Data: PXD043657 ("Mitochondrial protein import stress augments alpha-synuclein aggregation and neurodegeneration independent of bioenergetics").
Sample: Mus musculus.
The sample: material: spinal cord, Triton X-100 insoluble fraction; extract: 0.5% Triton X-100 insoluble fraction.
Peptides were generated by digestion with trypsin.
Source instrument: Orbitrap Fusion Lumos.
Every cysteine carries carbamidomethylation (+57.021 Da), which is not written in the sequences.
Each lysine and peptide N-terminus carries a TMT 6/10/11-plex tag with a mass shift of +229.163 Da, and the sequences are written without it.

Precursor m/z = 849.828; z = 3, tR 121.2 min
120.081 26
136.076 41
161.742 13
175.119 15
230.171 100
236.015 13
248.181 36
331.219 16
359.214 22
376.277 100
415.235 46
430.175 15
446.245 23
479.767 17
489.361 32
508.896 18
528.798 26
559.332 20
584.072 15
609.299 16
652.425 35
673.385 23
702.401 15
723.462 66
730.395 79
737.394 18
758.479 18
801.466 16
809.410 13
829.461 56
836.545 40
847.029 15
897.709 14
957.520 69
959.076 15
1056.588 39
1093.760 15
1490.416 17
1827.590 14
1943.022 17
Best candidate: ESIGNVQVLLEYHIAYLK - almost certain, 99%
PTMs: only the fixed ones | Elemental formula: C113[13C]8H193N25[15N]2O32 | Protein: RNA-binding protein FXR1 (Fxr1, Q61584) | Protein positions: 342-359 | Taxon: Mus musculus | Observed mass: 2546.462 Da
Fragment matches:
120.081 26 ?
136.076 41 imm Y
161.742 13 ?
175.119 15 ?
230.171 100 tag ion
236.015 13 ?
248.181 36 ?
331.219 16 a1
359.214 22 b1
376.277 100 y1
415.235 46 ?
430.175 15 int(EYH)
446.245 23 b2
479.767 17 ?
489.361 32 y2
508.896 18 ?
528.798 26 ?
559.332 20 b3
584.072 15 ?
609.299 16 ?
652.425 35 y3
673.385 23 ?
702.401 15 a5
723.462 66 y4
730.395 79 b5
737.394 18 ?
758.479 18 ?
801.466 16 a6
809.410 13 ?
829.461 56 b6
836.545 40 y5
847.029 15 ?
897.709 14 ?
957.520 69 b7
959.076 15 ?
1056.588 39 b8
1093.760 15 ?
1490.416 17 ?
1827.590 14 ?
1943.022 17 ?